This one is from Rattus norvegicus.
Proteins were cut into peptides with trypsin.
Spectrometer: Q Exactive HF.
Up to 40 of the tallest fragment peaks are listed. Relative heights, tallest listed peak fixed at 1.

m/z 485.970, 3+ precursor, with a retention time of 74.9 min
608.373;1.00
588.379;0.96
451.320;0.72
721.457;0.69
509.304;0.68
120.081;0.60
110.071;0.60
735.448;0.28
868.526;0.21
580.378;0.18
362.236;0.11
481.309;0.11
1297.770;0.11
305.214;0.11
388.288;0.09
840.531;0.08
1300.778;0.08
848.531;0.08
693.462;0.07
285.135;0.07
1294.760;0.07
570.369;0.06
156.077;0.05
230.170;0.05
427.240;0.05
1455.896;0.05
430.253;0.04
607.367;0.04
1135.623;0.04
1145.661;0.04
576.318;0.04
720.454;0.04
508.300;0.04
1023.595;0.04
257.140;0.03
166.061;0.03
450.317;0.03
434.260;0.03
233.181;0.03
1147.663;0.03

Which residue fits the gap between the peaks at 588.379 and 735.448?
The two peaks differ by 147.069; this matches phenylalanine (F), residue mass 147.068.

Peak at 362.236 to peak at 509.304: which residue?
The residue matching the gap of 147.068 is phenylalanine (F), residue mass 147.068.

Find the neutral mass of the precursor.
1454.888 Da. Working: subtract the proton mass 1.00728 from the m/z, then multiply by 3.

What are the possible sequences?
1. (+304.21)-GFVLFHK(+304.21), 0.99

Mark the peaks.
110.071 immonium H
120.081 immonium F
257.140 internal FH-CO
285.135 internal FH
305.214 tag ion
362.236 b1
451.320 y1
481.309 a2
509.304 b2
570.369 y2-H2O
580.378 a3
588.379 y2
608.373 b3
693.462 a4
721.457 b4
735.448 y3
840.531 a5
848.531 y4
868.526 b5
1455.896 prec

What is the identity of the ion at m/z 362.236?
m/z 362.236, ion b1, the first residue (G), charge 1+.

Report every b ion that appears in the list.
b1, b2, b3, b4 and b5.

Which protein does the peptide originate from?
Isoform T1 of BDNF/NT-3 growth factors receptor (Ntrk2, Q63604-2), residues 465 to 471.